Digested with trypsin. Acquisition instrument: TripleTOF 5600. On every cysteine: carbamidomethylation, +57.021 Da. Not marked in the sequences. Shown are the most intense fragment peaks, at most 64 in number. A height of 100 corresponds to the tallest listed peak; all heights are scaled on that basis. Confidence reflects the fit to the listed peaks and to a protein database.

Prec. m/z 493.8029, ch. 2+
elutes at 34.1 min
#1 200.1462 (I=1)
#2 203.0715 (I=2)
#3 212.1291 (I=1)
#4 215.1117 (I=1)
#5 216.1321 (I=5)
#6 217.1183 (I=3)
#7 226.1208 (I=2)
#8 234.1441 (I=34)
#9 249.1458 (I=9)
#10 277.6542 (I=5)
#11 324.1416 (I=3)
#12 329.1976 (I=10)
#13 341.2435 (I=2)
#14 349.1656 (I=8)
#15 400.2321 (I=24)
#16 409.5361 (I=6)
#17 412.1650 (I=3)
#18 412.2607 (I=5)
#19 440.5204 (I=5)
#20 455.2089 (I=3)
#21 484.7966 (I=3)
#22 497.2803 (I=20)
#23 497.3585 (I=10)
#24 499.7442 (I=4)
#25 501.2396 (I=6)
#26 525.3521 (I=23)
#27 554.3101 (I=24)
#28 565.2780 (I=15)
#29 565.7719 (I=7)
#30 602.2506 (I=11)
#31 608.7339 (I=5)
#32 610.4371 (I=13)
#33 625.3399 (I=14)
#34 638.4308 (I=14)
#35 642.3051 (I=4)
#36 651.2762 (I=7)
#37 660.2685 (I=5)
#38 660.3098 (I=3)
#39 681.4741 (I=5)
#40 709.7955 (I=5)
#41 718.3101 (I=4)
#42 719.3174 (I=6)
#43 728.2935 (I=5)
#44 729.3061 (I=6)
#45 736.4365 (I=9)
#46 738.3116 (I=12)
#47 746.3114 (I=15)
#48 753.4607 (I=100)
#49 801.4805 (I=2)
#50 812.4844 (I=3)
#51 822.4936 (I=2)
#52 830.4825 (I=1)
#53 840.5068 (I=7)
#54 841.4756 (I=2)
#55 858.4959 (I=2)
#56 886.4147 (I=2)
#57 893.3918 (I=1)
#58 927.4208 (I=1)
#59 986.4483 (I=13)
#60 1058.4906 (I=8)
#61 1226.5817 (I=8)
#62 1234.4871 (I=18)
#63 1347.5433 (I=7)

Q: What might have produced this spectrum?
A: RALALIDSK 0.99

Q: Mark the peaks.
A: [(216.1321, "y2-H2O"), (217.1183, "y2-NH3"), (234.1441, "y2"), (349.1656, "y3"), (412.2607, "b4"), (484.7966, "precursor-H2O++"), (525.3521, "b5"), (610.4371, "a6"), (638.4308, "b6"), (736.4365, "b7-NH3"), (753.4607, "b7"), (812.4844, "y8-H2O"), (822.4936, "b8-H2O"), (830.4825, "y8"), (840.5068, "b8")]

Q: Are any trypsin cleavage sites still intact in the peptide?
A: 1 missed: after R1.

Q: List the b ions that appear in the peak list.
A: b4, b5, b6, b7 and b8.

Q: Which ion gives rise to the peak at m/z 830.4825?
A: The peak at m/z 830.4825 is y8: the last 8 residues (ALALIDSK), charge 1+.

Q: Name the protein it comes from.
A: Vinculin (A0A8C7UVC0), residues 268 to 276 (not unique: other genes encoding it, 13).